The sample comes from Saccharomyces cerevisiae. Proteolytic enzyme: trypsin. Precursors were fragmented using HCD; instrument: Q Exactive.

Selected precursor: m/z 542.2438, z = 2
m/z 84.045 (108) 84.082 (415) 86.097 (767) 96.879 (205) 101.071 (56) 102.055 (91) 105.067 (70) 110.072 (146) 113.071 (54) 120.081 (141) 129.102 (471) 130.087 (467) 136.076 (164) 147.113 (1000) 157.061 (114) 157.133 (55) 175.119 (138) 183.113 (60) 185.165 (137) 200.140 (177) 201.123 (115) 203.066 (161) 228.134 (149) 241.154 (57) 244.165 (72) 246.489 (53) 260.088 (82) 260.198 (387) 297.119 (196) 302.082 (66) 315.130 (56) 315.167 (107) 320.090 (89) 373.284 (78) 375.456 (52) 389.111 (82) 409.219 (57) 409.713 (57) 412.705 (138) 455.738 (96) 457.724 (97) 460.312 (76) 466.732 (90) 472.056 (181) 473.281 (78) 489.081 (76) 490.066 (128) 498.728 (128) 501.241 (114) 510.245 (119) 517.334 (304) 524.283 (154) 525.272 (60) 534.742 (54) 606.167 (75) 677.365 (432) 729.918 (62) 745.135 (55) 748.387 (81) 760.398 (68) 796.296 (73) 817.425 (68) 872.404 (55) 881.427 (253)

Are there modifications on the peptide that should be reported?
Reportable modification: yes; deamidation on N2, oxidation on M4 and carbamidomethylation on C5.

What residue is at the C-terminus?
Lysine (K)

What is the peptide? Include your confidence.
SN[Deamidated]GM[Oxidation]C[Carbamidomethyl]GSIIK (0.99)

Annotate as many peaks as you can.
y1: 147.113
y2: 260.198
y3: 373.284
y4: 460.312
y5: 517.334
y6: 677.365
y7^2: 412.705
y8: 881.427
y9^2: 498.728
b2: 203.066
b3: 260.088
y1-H2O: 129.102
y1-NH3: 130.087
y7-CH4SO: 760.398
y8-CH4SO: 817.425
y9-CH4SO^2: 466.732
b4-H2O: 389.111
b6-H2O: 606.167
precursor-CH4SO^2: 510.245
internal SI-H2O: 183.113
internal SI: 201.123
internal N[Deamidated]GM[Oxidation]: 320.090
Imm-K-NH3: 84.082
Imm-L/I: 86.097

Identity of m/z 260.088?
m/z 260.088 is assigned as b3, that is, the first 3 residues (SNG), charge 1+.

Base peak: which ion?
The signal at m/z 147.113 corresponds to y1, namely the last residue (K), charge 1+.

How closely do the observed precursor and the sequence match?
With a calculated m/z of 542.2441, the error comes to -0.5 ppm.